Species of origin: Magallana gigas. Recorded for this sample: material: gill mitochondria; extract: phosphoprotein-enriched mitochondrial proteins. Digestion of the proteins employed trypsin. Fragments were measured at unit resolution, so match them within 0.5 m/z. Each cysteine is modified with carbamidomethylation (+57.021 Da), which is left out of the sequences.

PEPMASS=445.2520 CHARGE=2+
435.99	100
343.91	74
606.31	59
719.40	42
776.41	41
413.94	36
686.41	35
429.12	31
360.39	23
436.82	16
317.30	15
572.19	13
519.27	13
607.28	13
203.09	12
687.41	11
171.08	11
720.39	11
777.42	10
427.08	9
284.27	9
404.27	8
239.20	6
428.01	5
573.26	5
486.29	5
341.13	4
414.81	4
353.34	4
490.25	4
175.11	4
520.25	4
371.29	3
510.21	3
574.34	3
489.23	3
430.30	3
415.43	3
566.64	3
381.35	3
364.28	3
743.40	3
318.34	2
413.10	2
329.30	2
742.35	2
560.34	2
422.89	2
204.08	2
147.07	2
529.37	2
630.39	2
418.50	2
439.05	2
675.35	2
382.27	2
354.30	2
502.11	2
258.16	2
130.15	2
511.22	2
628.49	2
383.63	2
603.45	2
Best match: LGLSDGSIK
Conf.: 0.99
Next best: -
Intensity explained: 52% | Bonds covered: 7 of 8
Peaks accounted for:
435.99	100 [prec-H2O^2]
343.91	74 [unknown]
606.31	59 [y6]
719.40	42 [y7]
776.41	41 [y8]
413.94	36 [unknown]
686.41	35 [unknown]
429.12	31 [unknown]
360.39	23 [y7^2]
436.82	16 [unknown]
317.30	15 [unknown]
572.19	13 [unknown]
519.27	13 [y5]
607.28	13 [y6 M+1]
203.09	12 [y4^2]
687.41	11 [unknown]
171.08	11 [b2]
720.39	11 [y7 M+1]
777.42	10 [y8 M+1]
427.08	9 [unknown]
284.27	9 [b3]
404.27	8 [y4]
239.20	6 [unknown]
428.01	5 [unknown]
573.26	5 [unknown]
486.29	5 [b5]
341.13	4 [unknown]
414.81	4 [unknown]
353.34	4 [unknown]
490.25	4 [unknown]
175.11	4 [unknown]
520.25	4 [y5 M+1]
371.29	3 [b4]
510.21	3 [unknown]
574.34	3 [unknown]
489.23	3 [unknown]
430.30	3 [unknown]
415.43	3 [unknown]
566.64	3 [unknown]
381.35	3 [unknown]
364.28	3 [unknown]
743.40	3 [b8]
318.34	2 [unknown]
413.10	2 [unknown]
329.30	2 [y3-H2O]
742.35	2 [unknown]
560.34	2 [unknown]
422.89	2 [unknown]
204.08	2 [unknown]
147.07	2 [y1]
529.37	2 [unknown]
630.39	2 [b7]
418.50	2 [unknown]
439.05	2 [unknown]
675.35	2 [unknown]
382.27	2 [unknown]
354.30	2 [unknown]
502.11	2 [unknown]
258.16	2 [unknown]
130.15	2 [unknown]
511.22	2 [unknown]
628.49	2 [unknown]
383.63	2 [unknown]
603.45	2 [unknown]